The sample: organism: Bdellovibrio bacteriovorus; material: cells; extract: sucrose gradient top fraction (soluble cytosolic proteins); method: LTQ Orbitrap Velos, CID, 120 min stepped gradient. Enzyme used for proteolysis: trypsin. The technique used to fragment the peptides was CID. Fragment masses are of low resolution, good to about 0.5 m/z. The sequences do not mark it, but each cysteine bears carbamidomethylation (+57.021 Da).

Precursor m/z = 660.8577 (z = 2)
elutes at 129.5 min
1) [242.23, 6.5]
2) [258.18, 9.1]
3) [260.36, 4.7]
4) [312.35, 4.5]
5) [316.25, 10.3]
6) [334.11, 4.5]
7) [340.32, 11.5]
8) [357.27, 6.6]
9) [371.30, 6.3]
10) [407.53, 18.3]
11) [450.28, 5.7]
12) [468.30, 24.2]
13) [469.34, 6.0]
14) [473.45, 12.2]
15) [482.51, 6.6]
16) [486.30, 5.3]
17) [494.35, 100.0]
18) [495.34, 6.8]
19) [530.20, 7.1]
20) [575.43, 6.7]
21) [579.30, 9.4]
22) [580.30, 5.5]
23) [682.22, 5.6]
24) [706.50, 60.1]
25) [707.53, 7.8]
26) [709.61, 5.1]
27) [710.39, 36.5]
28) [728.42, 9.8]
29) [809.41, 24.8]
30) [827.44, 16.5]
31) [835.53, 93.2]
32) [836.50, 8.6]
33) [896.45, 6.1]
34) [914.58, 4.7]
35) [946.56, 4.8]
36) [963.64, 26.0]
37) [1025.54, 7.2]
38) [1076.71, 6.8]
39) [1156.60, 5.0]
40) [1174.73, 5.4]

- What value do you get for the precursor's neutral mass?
  (m/z − 1.00728) × 2 = 1319.701 Da.

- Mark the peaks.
  260.36 → y2
494.35 → y4
706.50 → y6
835.53 → y7
963.64 → y8
482.51 → y8^2+
1076.71 → y9
486.30 → b4
728.42 → b6
827.44 → b7
914.58 → b8
242.23 → y2-H2O
575.43 → y5-H2O
946.56 → y8-NH3
473.45 → y8-H2O^2+
340.32 → b3-H2O
468.30 → b4-H2O
710.39 → b6-H2O
809.41 → b7-H2O
896.45 → b8-H2O
1156.60 → b10-H2O
495.34 → y4 iso1
707.53 → y6 iso1
836.50 → y7 iso1

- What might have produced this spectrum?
  EDLQEIVSFLK
Chance of being right: 99%
Other candidates: none